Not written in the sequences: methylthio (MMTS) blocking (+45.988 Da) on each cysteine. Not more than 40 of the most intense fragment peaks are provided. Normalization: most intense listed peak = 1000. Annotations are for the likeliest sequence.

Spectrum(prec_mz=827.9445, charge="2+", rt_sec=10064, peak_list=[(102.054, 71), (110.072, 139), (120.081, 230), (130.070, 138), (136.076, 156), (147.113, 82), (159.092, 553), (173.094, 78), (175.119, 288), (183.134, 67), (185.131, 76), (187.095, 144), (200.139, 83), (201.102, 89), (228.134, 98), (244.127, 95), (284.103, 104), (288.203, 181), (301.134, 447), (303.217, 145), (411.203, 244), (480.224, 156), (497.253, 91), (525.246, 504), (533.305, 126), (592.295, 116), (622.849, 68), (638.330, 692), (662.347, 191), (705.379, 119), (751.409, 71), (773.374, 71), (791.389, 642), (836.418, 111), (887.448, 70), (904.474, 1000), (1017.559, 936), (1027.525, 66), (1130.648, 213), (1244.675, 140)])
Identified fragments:
  102.054 Imm-E
  159.092 Imm-W
  175.119 y1
  200.139 int. NL-CO
  228.134 int. NL
  303.217 y2
  411.203 b3
  497.253 a4
  525.246 b4
  533.305 y4
  622.849 y10²⁺
  638.330 b5
  662.347 y5
  751.409 b6
  773.374 y6-H2O
  791.389 y6
  887.448 y7-NH3
  904.474 y7
  1017.559 y8
  1130.648 y9
  1244.675 y10
Peptide: (-17.03)-QLWNLLIEETEKR
How sure: almost certain
Lower-ranked matches: none in contention
Modified residues: cyclisation to pyroglutamate on the N-terminus; Molecular formula: C75H119N19O23; Mass error: +1.1 ppm; Share of listed intensity explained: 71%; Backbone bonds with an ion: 9 of 12; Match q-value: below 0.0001; Protein: Spectrin beta chain (SPTBN1, A0A1D5PJY1); Location: 1571-1583; Species: Gallus gallus; Measured neutral mass: 1653.874 Da; Order not fixed by the main ion series: Q1-W3, T10-E11

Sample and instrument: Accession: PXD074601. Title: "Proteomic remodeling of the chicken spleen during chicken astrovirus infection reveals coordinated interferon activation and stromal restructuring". The analysed material came from Gallus gallus. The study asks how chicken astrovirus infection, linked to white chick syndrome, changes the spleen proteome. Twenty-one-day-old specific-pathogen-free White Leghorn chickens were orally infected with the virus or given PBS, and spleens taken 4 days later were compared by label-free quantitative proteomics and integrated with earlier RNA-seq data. The digestion used trypsin. Instrument for these spectra: Q Exactive.